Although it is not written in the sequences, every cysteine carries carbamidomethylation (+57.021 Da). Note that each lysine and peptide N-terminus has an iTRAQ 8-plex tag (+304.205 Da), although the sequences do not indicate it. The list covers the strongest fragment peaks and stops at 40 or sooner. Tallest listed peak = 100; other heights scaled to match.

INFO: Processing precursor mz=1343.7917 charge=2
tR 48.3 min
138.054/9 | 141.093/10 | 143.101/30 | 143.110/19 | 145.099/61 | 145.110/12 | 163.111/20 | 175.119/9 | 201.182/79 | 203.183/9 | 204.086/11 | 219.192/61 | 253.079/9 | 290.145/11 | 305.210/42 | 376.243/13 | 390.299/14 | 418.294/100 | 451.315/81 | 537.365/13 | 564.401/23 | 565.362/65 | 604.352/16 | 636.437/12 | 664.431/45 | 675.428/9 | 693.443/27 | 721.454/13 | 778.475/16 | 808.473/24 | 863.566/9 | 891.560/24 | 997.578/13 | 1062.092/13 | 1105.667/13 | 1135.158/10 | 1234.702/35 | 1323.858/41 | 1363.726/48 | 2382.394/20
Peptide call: IFVGGLKPELTDDEIK
Est. probability: 99%
Explained intensity: 59%
Cleavages seen: 11 of 15
Species: Penaeus vannamei
Matched peaks:
b(1)	418.294
y(1)	451.315
b(2)	565.362
y(9)	1363.726
b(3)	664.431
cleaved tag	305.210
b(7)	1323.858
y(3)	693.443
y(4)	808.473
b(6)	891.560
y(2)	564.401
b(5)	778.475
a(1)	390.299
b(4)	721.454
b(14)²⁺	1062.092
a(2)	537.365
b(13)²⁺	997.578
a(3)	636.437
y(15)²⁺	1135.158
y(3)-H2O	675.428
a(6)	863.566

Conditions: Biological source: Penaeus vannamei. Recorded for this sample: material: hepatopancreas; treatment: white spot syndrome virus infection; time: 12 h post infection. The sample was digested using trypsin. The instrument was Q Exactive HF.